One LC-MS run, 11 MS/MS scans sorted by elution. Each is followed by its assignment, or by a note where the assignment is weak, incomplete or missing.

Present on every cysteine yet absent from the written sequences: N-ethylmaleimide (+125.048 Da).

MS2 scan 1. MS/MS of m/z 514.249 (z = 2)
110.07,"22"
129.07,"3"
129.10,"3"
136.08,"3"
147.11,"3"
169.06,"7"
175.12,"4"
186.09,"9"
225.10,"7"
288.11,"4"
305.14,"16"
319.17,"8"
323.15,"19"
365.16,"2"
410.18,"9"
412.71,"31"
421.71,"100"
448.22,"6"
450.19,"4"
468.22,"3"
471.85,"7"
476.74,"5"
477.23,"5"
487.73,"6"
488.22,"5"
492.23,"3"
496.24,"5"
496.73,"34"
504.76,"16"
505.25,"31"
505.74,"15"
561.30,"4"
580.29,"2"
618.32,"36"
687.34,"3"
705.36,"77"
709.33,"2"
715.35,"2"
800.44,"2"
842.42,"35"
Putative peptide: GQHSGLESGR [near certain, 99%]
Peak identities: y8^2 = 421.71 | y7 = 705.36 | y6 = 618.32 | y8 = 842.42 | parent-H2O^2 = 505.25 | y8-H2O^2 = 412.71 | imm H = 110.07 | b3 = 323.15 | b3-H2O = 305.14 | parent-NH3^2 = 505.74 | b2 = 186.09 | b4 = 410.18 | y3 = 319.17 | b5-H2O^2 = 225.10 | b2-NH3 = 169.06 | y4 = 448.22 | y9-NH3^2 = 477.23 | y9-H2O^2 = 476.74 | y5 = 561.30 | y1 = 175.12 | y7-H2O = 687.34 | b6 = 580.29 | b7 = 709.33

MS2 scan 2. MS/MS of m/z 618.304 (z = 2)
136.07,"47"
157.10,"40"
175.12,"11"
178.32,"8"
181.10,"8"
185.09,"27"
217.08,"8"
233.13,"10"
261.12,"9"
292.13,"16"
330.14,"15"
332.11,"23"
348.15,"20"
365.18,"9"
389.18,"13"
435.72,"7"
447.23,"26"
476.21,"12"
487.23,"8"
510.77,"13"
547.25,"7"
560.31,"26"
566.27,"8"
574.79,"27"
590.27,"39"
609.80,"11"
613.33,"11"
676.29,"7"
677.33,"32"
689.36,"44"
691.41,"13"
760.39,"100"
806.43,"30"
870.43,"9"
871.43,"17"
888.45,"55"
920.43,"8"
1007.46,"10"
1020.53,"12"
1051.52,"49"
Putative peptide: SPYQAEISQGR [near certain, 99%]
Peak identities: y7 = 760.39 | y8 = 888.45 | y9 = 1051.52 | imm Y = 136.07 | y6 = 689.36 | a2 = 157.10 | y10^2 = 574.79 | b2 = 185.09 | y4 = 447.23 | y5 = 560.31 | b3 = 348.15 | y8-NH3 = 871.43 | internal YQ = 292.13 | b3-H2O = 330.14 | internal PYQ = 389.18 | b4 = 476.21 | parent-NH3^2 = 609.80 | y1 = 175.12 | internal PY-CO = 233.13 | y8-H2O = 870.43 | internal PY = 261.12 | y10-NH3^2 = 566.27 | b5 = 547.25 | b6 = 676.29 | y8-H2O^2 = 435.72

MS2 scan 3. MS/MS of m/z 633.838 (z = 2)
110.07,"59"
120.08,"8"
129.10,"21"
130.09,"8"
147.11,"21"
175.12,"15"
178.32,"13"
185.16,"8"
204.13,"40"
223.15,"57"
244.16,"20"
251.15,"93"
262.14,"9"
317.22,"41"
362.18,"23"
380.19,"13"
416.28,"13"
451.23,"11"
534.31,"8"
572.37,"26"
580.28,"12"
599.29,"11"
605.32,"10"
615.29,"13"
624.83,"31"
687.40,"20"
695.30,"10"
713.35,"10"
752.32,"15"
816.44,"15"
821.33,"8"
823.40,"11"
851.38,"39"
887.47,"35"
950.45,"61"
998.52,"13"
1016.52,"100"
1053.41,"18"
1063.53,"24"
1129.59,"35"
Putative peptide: HLEAEDGVVLGK [near certain, 99%]
Peak identities: y10 = 1016.52 | b2 = 251.15 | b9 = 950.45 | imm H = 110.07 | a2 = 223.15 | y3 = 317.22 | y2 = 204.13 | b8 = 851.38 | y9 = 887.47 | y11 = 1129.59 | parent-H2O^2 = 624.83 | y6 = 572.37 | b10 = 1063.53 | b3-H2O = 362.18 | y1 = 147.11 | y1-H2O = 129.10 | y7 = 687.40 | y8 = 816.44 | b7 = 752.32 | b3 = 380.19 | y4 = 416.28 | b4 = 451.23 | b6 = 695.30 | y1-NH3 = 130.09

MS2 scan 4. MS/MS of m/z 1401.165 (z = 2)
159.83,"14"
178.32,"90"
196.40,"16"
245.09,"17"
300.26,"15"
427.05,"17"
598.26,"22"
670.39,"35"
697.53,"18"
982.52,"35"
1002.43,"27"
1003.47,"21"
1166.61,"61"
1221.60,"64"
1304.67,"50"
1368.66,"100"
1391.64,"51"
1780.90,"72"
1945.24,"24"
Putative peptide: M(ox)PNPAASSFTPGGSSAASPSPNTPSTPLR as its M+1 isotope [very likely, 85%] or MP(ox)NPAASSFTPGGSSAASPSPNTPSTPLR as its M+1 isotope [long shot, 5%]
Peak identities, assuming the first: parent-CH4SO^2 = 1368.66 | y19 = 1780.90 | y26^2 = 1221.60 | y11 = 1166.61 | parent-H2O^2 = 1391.64 | y6 = 670.39 | y9 = 982.52 | b10-H2O = 1002.43 | b6 = 598.26 | b2 = 245.09

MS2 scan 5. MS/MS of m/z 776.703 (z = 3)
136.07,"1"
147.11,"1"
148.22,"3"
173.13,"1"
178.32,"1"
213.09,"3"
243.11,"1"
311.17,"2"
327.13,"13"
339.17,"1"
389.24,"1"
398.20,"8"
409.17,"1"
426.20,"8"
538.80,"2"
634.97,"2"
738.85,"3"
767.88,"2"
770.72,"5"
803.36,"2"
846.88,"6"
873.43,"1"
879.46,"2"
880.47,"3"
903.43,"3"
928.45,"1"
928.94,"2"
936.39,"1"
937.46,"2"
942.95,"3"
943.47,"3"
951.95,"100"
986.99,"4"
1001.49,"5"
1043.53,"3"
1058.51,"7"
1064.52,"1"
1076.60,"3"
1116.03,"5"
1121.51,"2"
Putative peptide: PDNVPISESSPLRPESCYGR [very likely, 90%]
Peak identities: y16^2 = 951.95 | b3 = 327.13 | a4 = 398.20 | b4 = 426.20 | y18^2 = 1058.51 | y14^2 = 846.88 | y19^2 = 1116.03 | y17^2 = 1001.49 | y12^2 = 738.85 | y15^2 = 903.43 | y16-H2O^2 = 942.95 | b2 = 213.09 | y13^2 = 803.36 | internal NVP = 311.17 | b4-NH3 = 409.17 | imm Y = 136.07 | y7 = 936.39

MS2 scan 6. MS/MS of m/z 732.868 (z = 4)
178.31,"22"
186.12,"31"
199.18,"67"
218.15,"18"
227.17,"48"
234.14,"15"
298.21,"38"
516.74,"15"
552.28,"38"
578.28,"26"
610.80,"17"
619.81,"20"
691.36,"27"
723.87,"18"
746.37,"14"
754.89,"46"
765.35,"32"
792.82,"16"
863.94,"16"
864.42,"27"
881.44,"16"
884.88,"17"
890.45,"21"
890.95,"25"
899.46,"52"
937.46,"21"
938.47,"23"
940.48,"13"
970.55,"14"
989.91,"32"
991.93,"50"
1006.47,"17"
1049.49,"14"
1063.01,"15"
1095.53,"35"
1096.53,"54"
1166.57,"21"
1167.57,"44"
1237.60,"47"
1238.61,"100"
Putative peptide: unassigned

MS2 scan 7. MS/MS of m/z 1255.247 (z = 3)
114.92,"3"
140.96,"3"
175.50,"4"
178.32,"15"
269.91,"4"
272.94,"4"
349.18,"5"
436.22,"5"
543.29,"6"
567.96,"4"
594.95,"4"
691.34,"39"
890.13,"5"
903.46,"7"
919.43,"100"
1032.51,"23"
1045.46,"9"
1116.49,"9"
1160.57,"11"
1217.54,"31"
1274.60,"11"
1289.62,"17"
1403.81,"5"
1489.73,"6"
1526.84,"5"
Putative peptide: VRATN(deam)GGDSGEATPSSSEANSLANSIEQLPMPSASSSR [likely, 80%]
Peak identities: y9 = 919.43 | y7 = 691.34 | b13 = 1217.54 | y10 = 1032.51 | y12 = 1289.62 | y11 = 1160.57 | b11 = 1045.46 | b12 = 1116.49 | b5 = 543.29 | y14 = 1489.73 | y4 = 436.22 | y3 = 349.18

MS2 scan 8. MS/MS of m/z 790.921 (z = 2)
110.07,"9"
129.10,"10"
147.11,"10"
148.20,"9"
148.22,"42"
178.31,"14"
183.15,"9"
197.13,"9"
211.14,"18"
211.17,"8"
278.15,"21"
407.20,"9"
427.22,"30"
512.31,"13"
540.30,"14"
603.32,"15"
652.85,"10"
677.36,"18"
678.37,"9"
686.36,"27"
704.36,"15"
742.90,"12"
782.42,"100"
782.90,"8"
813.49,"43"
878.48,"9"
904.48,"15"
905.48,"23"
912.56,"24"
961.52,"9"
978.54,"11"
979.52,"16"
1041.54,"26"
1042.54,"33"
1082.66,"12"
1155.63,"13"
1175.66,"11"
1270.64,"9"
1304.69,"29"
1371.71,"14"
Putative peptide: PLTDIHTVTPVEMK [near certain, 99%]
Peak identities: parent-NH3^2 = 782.42 | y9+i = 1042.54 | b4 = 427.22 | y6-H2O = 686.36 | y9 = 1041.54 | y2 = 278.15 | b6 = 677.36 | b2 = 211.14 | y5 = 603.32 | y6 = 704.36 | y8 = 904.48 | b5 = 540.30 | a5 = 512.31 | y1 = 147.11 | y1-H2O = 129.10 | y3 = 407.20 | a2 = 183.15 | internal PV = 197.13 | imm H = 110.07

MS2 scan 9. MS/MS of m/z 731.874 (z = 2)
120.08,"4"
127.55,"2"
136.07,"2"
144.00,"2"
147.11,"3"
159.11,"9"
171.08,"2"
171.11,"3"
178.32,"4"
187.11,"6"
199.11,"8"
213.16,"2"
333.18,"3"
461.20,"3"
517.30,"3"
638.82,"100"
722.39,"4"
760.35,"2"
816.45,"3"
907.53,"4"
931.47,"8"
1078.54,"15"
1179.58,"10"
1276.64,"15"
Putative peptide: SVPTFN(deam)DALAIADK [near certain, 98%]
Peak identities: y12^2 = 638.82 | y12 = 1276.64 | y10 = 1078.54 | y11 = 1179.58 | a2 = 159.11 | internal PT = 199.11 | y9 = 931.47 | b2 = 187.11 | imm F = 120.08 | y5 = 517.30 | internal PT-CO = 171.11 | y3 = 333.18 | y8 = 816.45 | internal PTFN(deam) = 461.20 | y1 = 147.11

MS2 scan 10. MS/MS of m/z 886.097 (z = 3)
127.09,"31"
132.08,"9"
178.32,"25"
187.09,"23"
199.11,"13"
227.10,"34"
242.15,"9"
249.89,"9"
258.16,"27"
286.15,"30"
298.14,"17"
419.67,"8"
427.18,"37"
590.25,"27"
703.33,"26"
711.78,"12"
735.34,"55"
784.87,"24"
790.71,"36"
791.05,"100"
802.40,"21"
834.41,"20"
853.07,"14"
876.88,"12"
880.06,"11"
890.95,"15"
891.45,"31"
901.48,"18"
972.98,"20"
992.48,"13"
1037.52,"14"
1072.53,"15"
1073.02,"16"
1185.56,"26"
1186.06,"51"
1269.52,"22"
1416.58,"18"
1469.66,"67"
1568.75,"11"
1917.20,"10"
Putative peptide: VWPEAEYIVVPDAGHSAMEQGIEK as its M+1 isotope [very likely, 90%]
Peak identities: y22^3+i = 791.05 | y14 = 1469.66 | y14^2 = 735.34 | y22^2+i = 1186.06 | internal PEAE = 427.18 | y22^3 = 790.71 | y17^2+i = 891.45 | b2 = 286.15 | internal PEAEY = 590.25 | a2 = 258.16 | internal PEAEYI = 703.33 | y22^2 = 1185.56 | y15^2 = 784.87 | y7 = 834.41 | internal PEA = 298.14 | y20^2 = 1072.53 | y17^2 = 890.95 | y9 = 992.48 | y15 = 1568.75

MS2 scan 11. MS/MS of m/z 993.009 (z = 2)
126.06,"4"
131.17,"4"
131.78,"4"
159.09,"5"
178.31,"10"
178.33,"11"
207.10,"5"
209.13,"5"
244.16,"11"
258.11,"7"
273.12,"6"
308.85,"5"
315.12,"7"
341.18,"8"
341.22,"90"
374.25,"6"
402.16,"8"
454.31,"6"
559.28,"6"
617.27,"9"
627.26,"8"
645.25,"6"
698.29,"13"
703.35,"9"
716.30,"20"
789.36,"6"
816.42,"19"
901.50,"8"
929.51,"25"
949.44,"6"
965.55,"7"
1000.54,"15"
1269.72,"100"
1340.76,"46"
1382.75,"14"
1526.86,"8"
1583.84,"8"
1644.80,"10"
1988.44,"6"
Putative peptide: GSQEGWAPSNYLQLIPPK [very likely, 90%]
Peak identities: y11 = 1269.72 | y3 = 341.22 | y12 = 1340.76 | b7 = 716.30 | b7-H2O = 698.29 | y2 = 244.16 | b15 = 1644.80 | a6 = 617.27 | b6-H2O = 627.26 | y14 = 1583.84 | y13 = 1526.86 | b4 = 402.16 | b6 = 645.25 | b3 = 273.12 | y4 = 454.31 | imm W = 159.09

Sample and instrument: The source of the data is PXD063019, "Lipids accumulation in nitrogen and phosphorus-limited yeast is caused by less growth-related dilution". The study covers Yarrowia lipolytica and Rhodotorula toruloides. The study tests whether lipid accumulation in nitrogen- or phosphorus-limited oleaginous yeasts comes from higher lipid biosynthetic flux or from less dilution by growth, using 13C-glucose tracing and quantitative proteomics in Rhodotorula toruloides and Yarrowia lipolytica. These runs are label-free, absolute-quantification proteomics of R. toruloides lysate spiked with the UPS2 standard and fractionated by reverse-phase HPLC. Enzyme used for proteolysis: trypsin. Fragmented by HCD.